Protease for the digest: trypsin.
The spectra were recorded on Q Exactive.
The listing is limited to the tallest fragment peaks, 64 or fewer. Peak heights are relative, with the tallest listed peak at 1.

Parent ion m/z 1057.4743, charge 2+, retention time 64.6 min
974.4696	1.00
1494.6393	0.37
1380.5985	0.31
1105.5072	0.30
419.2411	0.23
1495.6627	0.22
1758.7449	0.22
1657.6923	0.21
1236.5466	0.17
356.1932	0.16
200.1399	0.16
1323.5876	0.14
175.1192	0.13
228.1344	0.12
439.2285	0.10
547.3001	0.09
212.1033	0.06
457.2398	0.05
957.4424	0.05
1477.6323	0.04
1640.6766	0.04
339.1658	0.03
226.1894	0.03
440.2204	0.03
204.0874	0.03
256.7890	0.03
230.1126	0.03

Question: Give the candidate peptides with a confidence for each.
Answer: {"NLQTYNGSMMPNSEQPFR": "99%"}

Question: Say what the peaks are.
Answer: 175.1192: y1 | 200.1399: a2 | 212.1033: int PN | 228.1344: b2 | 230.1126: int QT | 339.1658: b3-NH3 | 356.1932: b3 | 419.2411: y3 | 439.2285: b4-H2O | 440.2204: b4-NH3 | 457.2398: b4 | 547.3001: y4 | 957.4424: y8-NH3 | 974.4696: y8 | 1105.5072: y9 | 1236.5466: y10 | 1323.5876: y11 | 1380.5985: y12 | 1477.6323: y13-NH3 | 1494.6393: y13 | 1640.6766: y14-NH3 | 1657.6923: y14 | 1758.7449: y15

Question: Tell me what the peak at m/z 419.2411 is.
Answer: The m/z 419.2411 peak is y3, meaning the last 3 residues (PFR), charge 1+.

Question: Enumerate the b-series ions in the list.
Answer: b2, b3 and b4.

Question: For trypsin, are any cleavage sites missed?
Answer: No missed sites.